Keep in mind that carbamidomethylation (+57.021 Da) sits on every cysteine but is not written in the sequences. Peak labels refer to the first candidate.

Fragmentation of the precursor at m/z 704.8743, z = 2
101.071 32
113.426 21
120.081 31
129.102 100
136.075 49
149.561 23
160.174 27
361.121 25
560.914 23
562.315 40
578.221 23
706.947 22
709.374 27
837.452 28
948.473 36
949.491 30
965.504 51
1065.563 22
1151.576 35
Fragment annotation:
ion	m/z
a2	129.102
y8	965.504
y5	562.315
y8-NH3	948.473
imm(Q)	101.071
imm(F)	120.081
y7	837.452
y6	709.374
Peptide call: VGTSVQQFNTSIK 90%
Modifications: none
Precursor mass error: -1.2 ppm
Neutral mass: 1407.734 Da
Specificity: one end was not made by the enzyme
Order taken from the database: V1-V5, N9-K13

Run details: The origin of the sample is Bacillus amyloliquefaciens. Conditions of this sample: strain: Ba168 (CGMCC 6462); material: culture supernatant proteins; medium: inorganic nitrogen medium (glucose, ammonium sulfate); time: 72 h; extract: ammonium sulfate precipitate, tryptic digest. Proteins were cut into peptides with trypsin. Source instrument: Q Exactive.